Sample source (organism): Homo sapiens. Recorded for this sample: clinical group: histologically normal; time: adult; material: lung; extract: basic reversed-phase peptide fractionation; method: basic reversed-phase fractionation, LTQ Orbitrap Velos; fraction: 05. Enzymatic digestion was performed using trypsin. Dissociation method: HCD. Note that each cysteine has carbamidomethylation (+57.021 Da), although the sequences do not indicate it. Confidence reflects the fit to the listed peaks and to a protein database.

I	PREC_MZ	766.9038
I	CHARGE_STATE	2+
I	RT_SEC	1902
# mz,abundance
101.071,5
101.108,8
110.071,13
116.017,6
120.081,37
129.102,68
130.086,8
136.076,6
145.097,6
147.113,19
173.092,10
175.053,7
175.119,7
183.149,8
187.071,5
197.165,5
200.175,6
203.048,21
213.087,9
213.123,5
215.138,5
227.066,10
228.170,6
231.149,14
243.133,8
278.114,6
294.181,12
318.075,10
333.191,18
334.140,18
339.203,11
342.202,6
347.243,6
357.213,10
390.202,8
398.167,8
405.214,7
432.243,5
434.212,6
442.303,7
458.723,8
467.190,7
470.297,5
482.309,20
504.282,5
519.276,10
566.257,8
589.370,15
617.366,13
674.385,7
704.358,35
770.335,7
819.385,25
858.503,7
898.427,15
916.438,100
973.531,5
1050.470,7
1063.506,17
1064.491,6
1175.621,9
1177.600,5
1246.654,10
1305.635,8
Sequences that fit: {"KVELFPN[+0.9840]GQSVGEK": "99%"}
PTMs: deamidation on N7; Calculated monoisotopic mass: 1531.7882 Da; Error: +3.1 ppm; Bonds covered: 9 of 13; Neutral mass: 1531.793 Da
Annotated peaks: immonium Q = 101.071, a1 = 101.108, immonium F = 120.081, y1-H2O = 129.102, y1-NH3 = 130.086, y1 = 147.113, int GE = 187.071, a2 = 200.175, int PN[+0.9840] = 213.087, int EL-CO = 215.138, b2 = 228.170, int EL = 243.133, b3-H2O = 339.203, int VEL = 342.202, b3 = 357.213, int ELF = 390.202, int PN[+0.9840]GQ = 398.167, y4 = 432.243, a4 = 442.303, y9^2+ = 458.723, b4 = 470.297, y5 = 519.276, a5 = 589.370, b5 = 617.366, y7 = 704.358, y8 = 819.385, y9-H2O = 898.427, y9 = 916.438, y10 = 1063.506, y12 = 1305.635